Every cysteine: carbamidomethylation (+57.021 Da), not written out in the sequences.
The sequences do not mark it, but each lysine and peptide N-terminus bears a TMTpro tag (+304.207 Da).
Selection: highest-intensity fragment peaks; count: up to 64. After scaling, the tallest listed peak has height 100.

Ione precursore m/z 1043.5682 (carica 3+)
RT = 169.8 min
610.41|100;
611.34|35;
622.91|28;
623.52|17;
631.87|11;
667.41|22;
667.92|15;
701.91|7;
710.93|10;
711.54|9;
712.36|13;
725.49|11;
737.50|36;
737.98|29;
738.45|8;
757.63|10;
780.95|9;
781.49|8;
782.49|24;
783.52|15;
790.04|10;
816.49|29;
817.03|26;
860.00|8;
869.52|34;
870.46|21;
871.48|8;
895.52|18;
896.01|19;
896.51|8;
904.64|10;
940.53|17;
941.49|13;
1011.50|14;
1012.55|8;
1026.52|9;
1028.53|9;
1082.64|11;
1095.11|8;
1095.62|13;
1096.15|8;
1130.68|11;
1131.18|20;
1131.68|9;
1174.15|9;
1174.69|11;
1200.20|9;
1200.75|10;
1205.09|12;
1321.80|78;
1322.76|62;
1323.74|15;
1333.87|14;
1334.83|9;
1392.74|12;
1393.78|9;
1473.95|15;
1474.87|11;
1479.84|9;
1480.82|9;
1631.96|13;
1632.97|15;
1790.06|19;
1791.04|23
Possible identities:
#1 LLLLFADTAASASASAPAAAAASGDPGPALR (confidence 90%)
Modified residues: only the fixed ones; Formula: C132[13C]7H227N35[15N]2O44; Intensity explained: 58%; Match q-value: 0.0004; Protein: Lysine-specific demethylase 3B (KDM3B, Q7LBC6); Position in protein: 13-43; Protein's organism: Homo sapiens; Order not shown by the fragments: L1-L4, A6-A10, S11-A14, P17-A19, P26-R31
Peak assignments: {"610.41": "y6", "1321.80": "y15", "1322.76": "y15 13C", "611.34": "y6 13C", "869.52": "y9", "782.49": "y8", "1791.04": "b16-H2O 13C", "870.46": "y9 13C", "1790.06": "b16-H2O", "895.52": "b16-H2O^2+", "940.53": "y10", "1473.95": "b12-H2O", "783.52": "y8 13C", "1011.50": "y11", "1333.87": "b10", "1631.96": "b14-H2O", "1392.74": "y16", "1130.68": "b22^2+", "1474.87": "b12-H2O 13C", "1082.64": "y12", "725.49": "y7", "904.64": "b5", "757.63": "b4", "1334.83": "b10 13C", "1174.15": "b23^2+", "1393.78": "y16 13C", "1480.82": "y17 13C", "1479.84": "y17", "1012.55": "y11 13C", "1095.11": "b21^2+", "860.00": "b15-H2O^2+", "701.91": "b11-H2O^2+"}

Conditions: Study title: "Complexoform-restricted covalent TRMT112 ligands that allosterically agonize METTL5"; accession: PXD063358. The sample was taken from Homo sapiens. Sample conditions: strain: Ramos; material: cells; extract: streptavidin enrichment of probe-labelled proteins (protein-directed ABPP); method: TMT multiplex, MS3, Orbitrap; multiplexed conditions: DMSO or competitors FWG-1A, FWG-1B, FWG-2A, FWG-2B (50 µM, 3 h) followed by alkyne probes FWG-3A, FWG-3B, FWG-4A, FWG-4B (10 µM, 1 h); fraction: 01. Digestion enzyme: trypsin. Precursors were fragmented using CID. Fragment masses are of low resolution, good to about 0.5 m/z.